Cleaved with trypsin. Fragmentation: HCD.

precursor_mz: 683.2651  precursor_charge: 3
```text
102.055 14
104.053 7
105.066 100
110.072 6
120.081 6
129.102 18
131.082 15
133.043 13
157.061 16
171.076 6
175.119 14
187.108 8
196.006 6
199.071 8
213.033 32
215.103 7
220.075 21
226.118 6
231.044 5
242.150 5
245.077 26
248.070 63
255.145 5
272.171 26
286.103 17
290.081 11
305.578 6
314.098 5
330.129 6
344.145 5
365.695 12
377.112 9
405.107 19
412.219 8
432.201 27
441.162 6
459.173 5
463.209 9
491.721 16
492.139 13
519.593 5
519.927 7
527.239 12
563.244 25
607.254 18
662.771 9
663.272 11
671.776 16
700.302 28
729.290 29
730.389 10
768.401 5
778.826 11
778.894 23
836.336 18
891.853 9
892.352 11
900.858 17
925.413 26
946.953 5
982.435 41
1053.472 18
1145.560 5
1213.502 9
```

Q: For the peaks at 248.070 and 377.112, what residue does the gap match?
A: The gap equals 129.042 and corresponds to glutamate (E), which has a residue mass of 129.043.

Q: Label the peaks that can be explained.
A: 175.12 is y1+ | 272.17 is y2+ | 432.20 is y3+ | 563.24 is y4+ | 700.30 is y5+ | 925.41 is y7+ | 463.21 is y7++ | 982.44 is y8+ | 491.72 is y8++ | 1053.47 is y9+ | 527.24 is y9++ | 1213.50 is y10+ | 607.25 is y10++ | 671.78 is y11++ | 729.29 is y12++ | 778.83 is y13++ | 836.34 is y14++ | 900.86 is y15++ | 248.07 is b2+ | 377.11 is b3+ | 492.14 is b4+ | 255.15 is y2-NH3+ | 662.77 is y11-H2O++ | 891.85 is y15-H2O++ | 892.35 is y15-NH3++ | 220.08 is a2+ | 187.11 is internal DV-CO | 215.10 is internal DV | 226.12 is internal PQ | 245.08 is internal ED | 290.08 is internal C[+57.0215]E | 330.13 is internal DVD | 344.15 is internal EDV | 405.11 is internal C[+57.0215]ED | 459.17 is internal EDVD | 102.06 is immonium E | 104.05 is immonium M | 110.07 is immonium H | 133.04 is immonium C(cam) | 663.27 is y11-H2O++ M+1

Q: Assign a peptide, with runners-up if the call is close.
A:
#1 SC[+57.0215]EDVDEC[+57.0215]AGPQHMC[+57.0215]PR (0.99)

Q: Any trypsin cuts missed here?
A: Missed sites: 0.

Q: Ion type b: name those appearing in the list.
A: b2, b3 and b4.

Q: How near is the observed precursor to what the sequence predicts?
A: We calculate m/z 683.2623, so the error is +4.0 ppm.

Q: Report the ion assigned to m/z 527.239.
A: That's y9++ at m/z 527.239, in other words the last 9 residues (AGPQHMCPR), charge 2+.